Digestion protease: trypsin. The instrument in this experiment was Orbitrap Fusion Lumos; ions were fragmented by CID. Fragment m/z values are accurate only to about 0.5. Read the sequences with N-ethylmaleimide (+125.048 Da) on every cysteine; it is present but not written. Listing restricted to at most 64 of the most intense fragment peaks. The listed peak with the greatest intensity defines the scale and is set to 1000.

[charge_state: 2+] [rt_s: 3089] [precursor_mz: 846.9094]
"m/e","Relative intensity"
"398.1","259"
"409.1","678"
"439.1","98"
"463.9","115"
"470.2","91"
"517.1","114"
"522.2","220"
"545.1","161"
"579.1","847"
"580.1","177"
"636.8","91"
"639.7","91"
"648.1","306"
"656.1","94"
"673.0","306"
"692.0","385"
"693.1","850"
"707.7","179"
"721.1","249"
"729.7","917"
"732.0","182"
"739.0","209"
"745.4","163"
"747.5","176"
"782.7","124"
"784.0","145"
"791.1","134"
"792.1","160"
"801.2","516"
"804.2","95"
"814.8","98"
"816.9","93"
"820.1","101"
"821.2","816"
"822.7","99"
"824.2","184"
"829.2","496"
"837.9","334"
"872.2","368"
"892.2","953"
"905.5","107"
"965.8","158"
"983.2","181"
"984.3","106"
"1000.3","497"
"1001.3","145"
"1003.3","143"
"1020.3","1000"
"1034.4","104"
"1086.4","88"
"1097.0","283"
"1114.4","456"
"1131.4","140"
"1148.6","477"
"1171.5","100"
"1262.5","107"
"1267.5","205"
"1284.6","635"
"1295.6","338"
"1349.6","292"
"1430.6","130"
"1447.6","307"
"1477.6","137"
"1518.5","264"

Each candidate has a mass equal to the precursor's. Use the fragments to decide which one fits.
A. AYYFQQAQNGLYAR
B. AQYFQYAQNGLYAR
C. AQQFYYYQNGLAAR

Best fit: A
Tally of matched b and y ions: 22 for A, 15 for B and 6 for C.

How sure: 0.99
Annotation: 398.1: b3 | 409.1: y3 | 517.1: a4 | 522.2: y4 | 545.1: b4 | 579.1: y5 | 580.1: y5 isotope | 648.1: y11++ | 656.1: b5-NH3 | 673.0: b5 | 693.1: y6 | 729.7: y12++ | 784.0: b6-NH3 | 801.2: b6 | 804.2: y7-NH3 | 821.2: y7 | 837.9: precursor-H2O++ | 872.2: b7 | 892.2: y8 | 983.2: b8-NH3 | 984.3: b8-NH3 isotope | 1000.3: b8 | 1001.3: b8 isotope | 1003.3: y9-NH3 | 1020.3: y9 | 1114.4: b9 | 1131.4: y10-NH3 | 1148.6: y10 | 1171.5: b10 | 1267.5: b11-NH3 | 1284.6: b11 | 1295.6: y11 | 1430.6: b12-NH3 | 1447.6: b12 | 1518.5: b13